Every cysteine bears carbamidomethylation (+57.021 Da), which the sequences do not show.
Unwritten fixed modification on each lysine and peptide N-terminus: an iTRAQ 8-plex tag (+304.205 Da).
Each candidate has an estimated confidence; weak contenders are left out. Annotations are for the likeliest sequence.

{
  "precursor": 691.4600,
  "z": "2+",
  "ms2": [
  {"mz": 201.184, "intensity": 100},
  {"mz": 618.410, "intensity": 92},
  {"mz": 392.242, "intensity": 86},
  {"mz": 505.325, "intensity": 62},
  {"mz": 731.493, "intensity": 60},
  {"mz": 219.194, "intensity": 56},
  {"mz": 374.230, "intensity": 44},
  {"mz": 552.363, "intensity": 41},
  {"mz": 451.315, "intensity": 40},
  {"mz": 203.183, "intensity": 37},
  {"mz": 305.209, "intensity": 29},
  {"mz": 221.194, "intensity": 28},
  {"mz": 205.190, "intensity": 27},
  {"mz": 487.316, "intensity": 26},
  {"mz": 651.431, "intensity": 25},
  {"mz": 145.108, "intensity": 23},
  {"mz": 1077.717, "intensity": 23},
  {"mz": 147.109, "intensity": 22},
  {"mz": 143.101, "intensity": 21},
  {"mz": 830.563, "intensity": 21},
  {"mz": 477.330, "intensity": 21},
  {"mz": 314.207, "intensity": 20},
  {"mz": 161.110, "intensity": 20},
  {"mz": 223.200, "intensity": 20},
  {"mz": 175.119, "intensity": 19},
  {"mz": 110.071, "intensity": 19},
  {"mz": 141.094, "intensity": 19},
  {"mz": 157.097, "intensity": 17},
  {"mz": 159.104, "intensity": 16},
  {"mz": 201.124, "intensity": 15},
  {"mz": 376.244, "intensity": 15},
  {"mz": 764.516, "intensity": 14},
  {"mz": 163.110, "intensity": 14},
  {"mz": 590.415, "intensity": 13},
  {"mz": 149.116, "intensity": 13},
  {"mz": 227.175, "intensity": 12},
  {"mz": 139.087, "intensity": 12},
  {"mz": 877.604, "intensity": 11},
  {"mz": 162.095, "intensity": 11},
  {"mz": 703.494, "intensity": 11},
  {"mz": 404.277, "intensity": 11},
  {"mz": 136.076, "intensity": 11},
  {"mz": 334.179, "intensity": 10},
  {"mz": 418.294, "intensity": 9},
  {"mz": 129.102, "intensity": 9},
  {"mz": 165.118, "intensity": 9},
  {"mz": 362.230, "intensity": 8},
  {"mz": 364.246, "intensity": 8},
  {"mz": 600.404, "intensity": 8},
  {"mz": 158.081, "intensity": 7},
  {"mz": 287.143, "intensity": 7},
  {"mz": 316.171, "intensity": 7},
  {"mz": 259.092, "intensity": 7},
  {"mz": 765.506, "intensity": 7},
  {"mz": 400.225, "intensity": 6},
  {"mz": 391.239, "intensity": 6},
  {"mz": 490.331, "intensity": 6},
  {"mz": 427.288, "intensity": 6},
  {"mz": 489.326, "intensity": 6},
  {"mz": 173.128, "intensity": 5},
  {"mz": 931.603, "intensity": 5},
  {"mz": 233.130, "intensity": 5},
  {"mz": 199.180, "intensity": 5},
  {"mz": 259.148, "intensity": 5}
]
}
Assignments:
451.315,y1+
552.363,y2+
651.431,y3+
764.516,y4+
877.604,y5+
392.242,b1+
505.325,b2+
618.410,b3+
731.493,b4+
830.563,b5+
931.603,b6+
487.316,b2-H2O+
600.404,b3-H2O+
364.246,a1+
477.330,a2+
590.415,a3+
703.494,a4+
314.207,int LVT
427.288,int LLVT
305.209,cleaved tag
Candidates:
* SILLVTK - high
Modifications: only the fixed ones
Molecular formula: C50[13C]14H116N14[15N]2O16
Calculated monoisotopic mass: 1380.9166 Da
Precursor error: -8.0 ppm
Matched intensity: 44%
Bonds covered: 6 of 6
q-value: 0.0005
From protein: Uncharacterized protein (PHATRDRAFT_36180, B7G0L7)
Position in protein: 225-231
Precursor neutral mass: 1380.905 Da

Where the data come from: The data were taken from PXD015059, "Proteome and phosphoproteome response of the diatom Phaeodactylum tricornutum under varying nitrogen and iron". In terms of species, the sample is from Phaeodactylum tricornutum. Protein cleavage by trypsin. MS used: LTQ Orbitrap Velos.